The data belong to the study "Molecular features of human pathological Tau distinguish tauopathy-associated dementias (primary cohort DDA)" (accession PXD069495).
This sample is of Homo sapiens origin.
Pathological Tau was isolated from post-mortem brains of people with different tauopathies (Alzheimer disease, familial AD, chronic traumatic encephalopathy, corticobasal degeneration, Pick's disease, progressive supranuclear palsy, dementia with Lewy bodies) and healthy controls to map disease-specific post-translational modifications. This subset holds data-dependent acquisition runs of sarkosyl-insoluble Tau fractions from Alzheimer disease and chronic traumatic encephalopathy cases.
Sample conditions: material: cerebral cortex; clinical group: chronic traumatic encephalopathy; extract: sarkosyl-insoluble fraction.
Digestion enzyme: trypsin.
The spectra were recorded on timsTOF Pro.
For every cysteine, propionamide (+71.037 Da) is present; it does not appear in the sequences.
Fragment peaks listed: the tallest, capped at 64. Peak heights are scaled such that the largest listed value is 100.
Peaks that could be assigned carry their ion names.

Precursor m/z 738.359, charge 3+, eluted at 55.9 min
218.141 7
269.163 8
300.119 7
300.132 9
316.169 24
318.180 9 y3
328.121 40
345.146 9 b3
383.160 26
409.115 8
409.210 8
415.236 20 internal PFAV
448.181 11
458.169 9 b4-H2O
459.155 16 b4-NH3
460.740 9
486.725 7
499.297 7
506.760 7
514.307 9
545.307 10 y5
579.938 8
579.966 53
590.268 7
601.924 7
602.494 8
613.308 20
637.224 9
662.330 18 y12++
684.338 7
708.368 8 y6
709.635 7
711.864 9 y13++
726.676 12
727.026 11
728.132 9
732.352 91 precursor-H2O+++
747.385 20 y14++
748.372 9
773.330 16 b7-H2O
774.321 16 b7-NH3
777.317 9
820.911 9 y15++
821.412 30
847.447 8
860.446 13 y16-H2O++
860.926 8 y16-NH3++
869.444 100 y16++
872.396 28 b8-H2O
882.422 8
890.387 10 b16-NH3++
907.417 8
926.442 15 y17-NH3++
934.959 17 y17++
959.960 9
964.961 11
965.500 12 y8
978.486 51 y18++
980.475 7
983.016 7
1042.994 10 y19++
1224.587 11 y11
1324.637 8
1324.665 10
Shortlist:
1) QESMPFAVVGSDKEYQVNGK | 0.99
PTMs: none
Monoisotopic mass: 2212.0470 Da
Matched intensity: 53%
Bond coverage: 13 of 19
From protein: Neuronal-specific septin-3 (SEPTIN3, Q9UH03)
Species: Homo sapiens
Neutral mass: 2212.055 Da